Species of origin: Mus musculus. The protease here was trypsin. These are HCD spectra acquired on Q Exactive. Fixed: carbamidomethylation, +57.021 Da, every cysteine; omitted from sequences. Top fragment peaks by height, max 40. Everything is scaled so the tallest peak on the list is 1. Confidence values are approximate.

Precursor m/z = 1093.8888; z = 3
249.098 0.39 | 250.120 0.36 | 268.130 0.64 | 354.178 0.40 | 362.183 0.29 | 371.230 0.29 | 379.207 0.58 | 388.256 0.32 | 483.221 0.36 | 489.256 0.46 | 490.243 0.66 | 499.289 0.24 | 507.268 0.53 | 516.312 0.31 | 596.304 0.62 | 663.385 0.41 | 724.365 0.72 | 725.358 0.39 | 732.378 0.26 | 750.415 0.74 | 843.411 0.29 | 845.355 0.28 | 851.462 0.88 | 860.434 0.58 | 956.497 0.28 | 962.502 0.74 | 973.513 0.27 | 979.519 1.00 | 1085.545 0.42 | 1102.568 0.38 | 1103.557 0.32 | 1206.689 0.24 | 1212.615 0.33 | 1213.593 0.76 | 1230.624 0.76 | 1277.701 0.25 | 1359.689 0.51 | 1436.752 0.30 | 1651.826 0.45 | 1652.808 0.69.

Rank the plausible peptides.
QHLQPGAQLEQPTSISEDDLIQTSFQQLK
Conf.: 0.99

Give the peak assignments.
249.098: b2-NH3, 354.178: internal-QPGA, 362.183: b3-NH3, 371.230: y3-NH3, 379.207: b3, 388.256: y3, 489.256: b4-H2O, 490.243: b4-NH3, 499.289: y4-NH3, 507.268: b4, 516.312: y4, 596.304: internal-PGAQLE, 663.385: y5, 732.378: b7, 750.415: y6, 843.411: b8-NH3, 851.462: y7, 860.434: b8, 956.497: b9-NH3, 962.502: y8-NH3, 973.513: b9, 979.519: y8, 1085.545: b10-NH3, 1102.568: b10, 1212.615: b11-H2O, 1213.593: b11-NH3, 1230.624: b11, 1651.826: y14

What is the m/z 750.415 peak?
m/z 750.415 is identified as y6, representing the last 6 residues (SFQQLK), charge 1+.

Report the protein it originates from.
Telomerase protein component 1 (Tep1, P97499), residues 1119 to 1147.